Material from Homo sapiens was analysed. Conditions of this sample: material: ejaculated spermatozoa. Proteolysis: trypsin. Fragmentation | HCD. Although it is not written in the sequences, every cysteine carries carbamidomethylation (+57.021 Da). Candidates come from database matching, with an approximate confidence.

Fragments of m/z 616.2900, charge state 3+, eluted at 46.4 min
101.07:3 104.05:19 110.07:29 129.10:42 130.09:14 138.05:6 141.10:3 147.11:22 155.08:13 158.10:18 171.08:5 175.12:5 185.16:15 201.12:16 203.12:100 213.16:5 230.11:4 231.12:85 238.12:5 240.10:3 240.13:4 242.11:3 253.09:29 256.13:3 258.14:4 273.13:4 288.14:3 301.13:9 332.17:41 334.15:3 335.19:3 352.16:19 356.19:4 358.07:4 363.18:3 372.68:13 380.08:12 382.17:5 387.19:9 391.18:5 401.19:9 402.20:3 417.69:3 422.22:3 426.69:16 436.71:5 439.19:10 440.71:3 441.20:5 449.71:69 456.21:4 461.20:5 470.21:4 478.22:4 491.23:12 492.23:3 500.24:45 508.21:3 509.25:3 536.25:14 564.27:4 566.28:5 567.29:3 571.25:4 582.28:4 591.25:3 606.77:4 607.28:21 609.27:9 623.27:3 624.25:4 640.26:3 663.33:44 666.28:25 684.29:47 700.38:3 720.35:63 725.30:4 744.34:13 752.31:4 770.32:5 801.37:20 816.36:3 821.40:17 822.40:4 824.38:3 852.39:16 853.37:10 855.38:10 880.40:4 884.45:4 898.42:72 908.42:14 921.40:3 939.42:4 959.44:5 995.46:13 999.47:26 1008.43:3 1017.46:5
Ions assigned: {"y1 +K": 147.11, "y3 +TS": 335.19, "y4 +S": 422.22, "y5 +S": 509.25, "y6 +G": 566.28, "y7 +P": 663.33, "y7++": 332.17, "y8 +G": 720.35, "y9 +T": 821.40, "y10 +S": 908.42, "y11 +S": 995.46, "y13++ +PA": 582.28, "b2 +DH": 253.09, "b3 +V": 352.16, "b4 +S": 439.19, "b7 +STG": 684.29, "b8++ +P": 391.18, "b9 +A": 852.39, "b9++": 426.69, "b10 +S": 939.42, "b10++": 470.21, "y1-H2O": 129.10, "y1-NH3": 130.09, "y5-NH3": 492.23, "y9-H2O++": 402.20, "b3-H2O": 334.15, "b5-H2O": 508.21, "b7-H2O": 666.28, "b8-H2O++": 382.17, "b9-H2O++": 417.69, "b10-H2O": 921.40, "b10-H2O++": 461.20, "b11-H2O": 1008.43, "TGP-H2O internal": 238.12, "PGS internal": 242.11, "TGP internal": 256.13, "imm H": 110.07}
Peptide: DHVSSTGPASSTGPGSSTSK 0.90
Formula: C73H119N23O33
Theoretical neutral mass: 1845.8341 Da
Explained intensity: 40%
Cleavages seen: 15 of 19
Organism: Homo sapiens
Neutral mass: 1845.848 Da